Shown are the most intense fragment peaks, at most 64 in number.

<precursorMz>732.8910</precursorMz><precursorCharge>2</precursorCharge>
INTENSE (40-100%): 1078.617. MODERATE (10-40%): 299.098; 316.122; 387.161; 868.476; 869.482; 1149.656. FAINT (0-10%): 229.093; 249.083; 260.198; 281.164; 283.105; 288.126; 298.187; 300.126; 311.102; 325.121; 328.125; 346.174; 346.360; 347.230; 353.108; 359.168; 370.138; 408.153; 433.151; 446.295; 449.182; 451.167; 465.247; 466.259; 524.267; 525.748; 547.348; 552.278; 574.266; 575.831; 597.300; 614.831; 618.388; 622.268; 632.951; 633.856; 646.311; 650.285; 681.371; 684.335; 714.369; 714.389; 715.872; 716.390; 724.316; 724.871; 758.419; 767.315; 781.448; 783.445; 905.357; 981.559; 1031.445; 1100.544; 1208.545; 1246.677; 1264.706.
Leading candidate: SNNAPISYATVSIK
Probability correct: 50%
Lower-ranked matches: SNNAPISYATVSLK 50%
Measured neutral mass: 1463.767 Da
What each peak is (first sequence):
* 229.093 = internal NN
* 260.198 = y2
* 288.126 = a3
* 299.098 = b3-NH3
* 316.122 = b3
* 347.230 = y3
* 359.168 = a4
* 370.138 = b4-NH3
* 387.161 = b4
* 446.295 = y4
* 547.348 = y5
* 597.300 = b6
* 618.388 = y6
* 684.335 = b7
* 781.448 = y7
* 868.476 = y8
* 869.482 = y8+i
* 981.559 = y9
* 1078.617 = y10
* 1100.544 = b11-H2O
* 1149.656 = y11
* 1246.677 = y12-NH3

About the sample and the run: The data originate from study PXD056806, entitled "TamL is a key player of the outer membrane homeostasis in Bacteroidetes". Sample: Flavobacterium johnsoniae. Conditions of this sample: medium: CYE medium. The peptides result from digestion with trypsin. Measured on timsTOF Pro.